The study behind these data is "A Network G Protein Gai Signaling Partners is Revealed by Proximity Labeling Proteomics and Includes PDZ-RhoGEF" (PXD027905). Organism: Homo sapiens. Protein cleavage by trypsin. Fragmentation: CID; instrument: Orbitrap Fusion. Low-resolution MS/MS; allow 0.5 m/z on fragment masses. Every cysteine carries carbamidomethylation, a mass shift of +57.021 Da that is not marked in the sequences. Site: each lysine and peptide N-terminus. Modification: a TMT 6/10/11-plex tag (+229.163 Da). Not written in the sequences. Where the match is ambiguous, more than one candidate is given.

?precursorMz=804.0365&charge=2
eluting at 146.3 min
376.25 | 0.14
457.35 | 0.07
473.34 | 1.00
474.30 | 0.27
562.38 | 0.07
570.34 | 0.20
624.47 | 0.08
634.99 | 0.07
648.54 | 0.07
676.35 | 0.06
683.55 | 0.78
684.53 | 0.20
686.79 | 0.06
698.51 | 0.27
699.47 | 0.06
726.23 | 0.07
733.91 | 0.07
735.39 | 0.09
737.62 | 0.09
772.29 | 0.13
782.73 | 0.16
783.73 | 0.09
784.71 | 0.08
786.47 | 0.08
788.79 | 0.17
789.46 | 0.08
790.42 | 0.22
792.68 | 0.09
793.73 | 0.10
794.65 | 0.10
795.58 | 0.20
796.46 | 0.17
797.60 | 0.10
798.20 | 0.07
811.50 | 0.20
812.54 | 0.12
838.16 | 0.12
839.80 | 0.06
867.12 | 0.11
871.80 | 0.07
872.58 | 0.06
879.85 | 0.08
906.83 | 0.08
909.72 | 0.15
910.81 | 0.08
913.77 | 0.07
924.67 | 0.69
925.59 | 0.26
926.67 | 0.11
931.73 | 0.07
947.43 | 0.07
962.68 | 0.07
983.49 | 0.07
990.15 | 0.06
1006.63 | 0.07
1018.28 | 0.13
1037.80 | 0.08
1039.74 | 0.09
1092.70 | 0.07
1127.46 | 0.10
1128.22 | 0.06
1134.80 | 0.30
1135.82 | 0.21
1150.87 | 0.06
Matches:
1. NLLQLLPIPK: almost certain
PTMs: only the fixed ones
Formula: C71[13C]8H137N15[15N]2O17
Calculated monoisotopic mass: 1606.0587 Da
Matched intensity: 55%
Bond coverage: 7 of 9
Observed mass: 1606.058 Da
Stretches of unproven order: N1-L2, P7-I8
Identified fragments: y2 (473.34), y4 (683.55), b6 (924.67), b8 (1134.80), y2 M+1 (474.30), b4 (698.51), b6 M+1 (925.59), b8 M+1 (1135.82), b3 (570.34), b5 (811.50), y4 M+1 (684.53), y6 (909.72), y1 (376.25), b5 M+1 (812.54), y7 (1037.80), y6 M+1 (910.81), b2 (457.35), b4 M+1 (699.47), y8 (1150.87)